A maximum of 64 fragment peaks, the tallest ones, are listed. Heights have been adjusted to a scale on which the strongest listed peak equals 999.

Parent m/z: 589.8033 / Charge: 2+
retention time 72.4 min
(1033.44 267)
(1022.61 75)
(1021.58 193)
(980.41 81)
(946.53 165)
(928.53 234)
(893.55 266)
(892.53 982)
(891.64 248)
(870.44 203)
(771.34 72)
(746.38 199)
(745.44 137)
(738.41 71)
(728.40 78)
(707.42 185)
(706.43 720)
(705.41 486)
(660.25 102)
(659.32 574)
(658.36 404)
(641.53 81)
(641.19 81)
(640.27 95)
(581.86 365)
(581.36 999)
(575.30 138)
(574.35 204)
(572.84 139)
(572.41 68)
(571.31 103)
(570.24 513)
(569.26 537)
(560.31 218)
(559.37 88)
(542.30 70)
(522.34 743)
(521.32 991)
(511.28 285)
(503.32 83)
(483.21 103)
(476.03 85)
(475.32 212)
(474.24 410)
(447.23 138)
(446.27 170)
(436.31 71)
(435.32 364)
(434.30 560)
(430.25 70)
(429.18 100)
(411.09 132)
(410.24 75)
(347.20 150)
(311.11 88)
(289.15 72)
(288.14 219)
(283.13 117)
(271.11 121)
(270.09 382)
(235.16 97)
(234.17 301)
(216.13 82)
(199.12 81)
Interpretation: ASEWLASSLSK
Conf.: near certain, 99%
Mods: none
Share of listed intensity explained: 35%
Bond coverage: 6 of 10
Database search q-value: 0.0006
Protein match: PROP1-like PPR domain-containing protein (AB1Y20_016988, A0AB34I7K7)
Protein positions: 424-434
Organism: Prymnesium parvum
Order not fixed by the main ion series: A1-E3, L5-A6, S10-K11
Ions assigned: y2-18 216.13, y2 234.17, b3-18 270.09, b3 288.14, y3 347.20, y4 434.30, a4 or y8^2 446.27, b4 474.24, y5-18 503.32, y5 521.32, b5-18 569.26, y6-18 574.35, b6-18 640.27, b6 658.36, y7 705.41, b7-17 728.40, b7 745.44, y8 891.64

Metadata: The biological material was derived from Prymnesium parvum. The sample: strain: 12B1; material: lyophilized cell pellet; extract: tryptic peptides (urea/SDS lysate). Digested with trypsin. How were the spectra acquired? On Orbitrap Fusion, using CID. Expect fragment mass errors of up to 0.5 m/z.